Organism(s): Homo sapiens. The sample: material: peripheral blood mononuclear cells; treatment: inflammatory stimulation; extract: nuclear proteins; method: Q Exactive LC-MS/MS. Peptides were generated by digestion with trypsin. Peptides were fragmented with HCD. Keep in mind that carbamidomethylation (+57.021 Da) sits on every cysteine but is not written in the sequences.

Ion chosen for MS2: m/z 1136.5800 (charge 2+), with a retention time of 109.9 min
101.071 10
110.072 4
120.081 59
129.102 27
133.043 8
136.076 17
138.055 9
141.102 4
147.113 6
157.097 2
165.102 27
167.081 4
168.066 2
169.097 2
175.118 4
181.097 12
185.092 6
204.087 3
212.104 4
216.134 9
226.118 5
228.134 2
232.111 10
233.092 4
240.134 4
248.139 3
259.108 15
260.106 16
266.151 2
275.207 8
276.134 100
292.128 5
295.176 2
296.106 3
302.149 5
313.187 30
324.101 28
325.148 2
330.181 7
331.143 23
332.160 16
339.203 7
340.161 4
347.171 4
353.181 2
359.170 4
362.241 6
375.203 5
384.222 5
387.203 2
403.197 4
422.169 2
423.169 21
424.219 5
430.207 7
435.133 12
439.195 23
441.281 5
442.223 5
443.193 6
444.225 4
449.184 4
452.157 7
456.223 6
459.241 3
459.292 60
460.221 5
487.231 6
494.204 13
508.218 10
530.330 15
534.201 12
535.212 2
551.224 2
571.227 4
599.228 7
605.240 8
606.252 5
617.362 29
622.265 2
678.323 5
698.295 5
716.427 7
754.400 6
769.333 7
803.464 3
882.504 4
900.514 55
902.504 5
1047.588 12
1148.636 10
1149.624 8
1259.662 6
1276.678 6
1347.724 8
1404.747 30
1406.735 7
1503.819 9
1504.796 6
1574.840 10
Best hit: FQYCVAVGAQTFPSVSAPSKK (prob. 0.99)
Modifications: only the fixed ones | Monoisotopic mass: 2271.1358 Da | Stretches of unproven order: F1-Q2
Peak annotations: 101.071 -> Imm-Q, 120.081 -> Imm-F, 129.102 -> y1-H2O, 133.043 -> Imm-C(cam), 136.076 -> Imm-Y, 141.102 -> internal AP-CO, 147.113 -> y1, 157.097 -> internal VG, 167.081 -> internal PS-H2O, 169.097 -> internal AP, 185.092 -> internal PS, 216.134 -> internal SK, 228.134 -> internal AVG, 232.111 -> internal CV-CO, 248.139 -> a2, 259.108 -> b2-NH3, 260.106 -> internal CV, 275.207 -> y2, 276.134 -> b2, 292.128 -> internal QY, 295.176 -> internal PSK-H2O, 296.106 -> internal YC-CO, 313.187 -> internal PSK, 324.101 -> internal YC, 331.143 -> internal CVA, 332.160 -> internal FPS, 362.241 -> y3, 384.222 -> internal APSK, 422.169 -> b3-NH3, 423.169 -> internal YCV, 439.195 -> b3, 441.281 -> y4-H2O, 452.157 -> internal QYC, 459.292 -> y4, 494.204 -> internal YCVA, 530.330 -> y5, 551.224 -> internal QYCV, 599.228 -> b4, 617.362 -> y6, 698.295 -> b5, 716.427 -> y7, 769.333 -> b6, 803.464 -> y8, 882.504 -> y9-H2O, 900.514 -> y9, 1047.588 -> y10, 1148.636 -> y11, 1259.662 -> y12-NH3, 1276.678 -> y12, 1347.724 -> y13, 1404.747 -> y14, 1503.819 -> y15, 1574.840 -> y16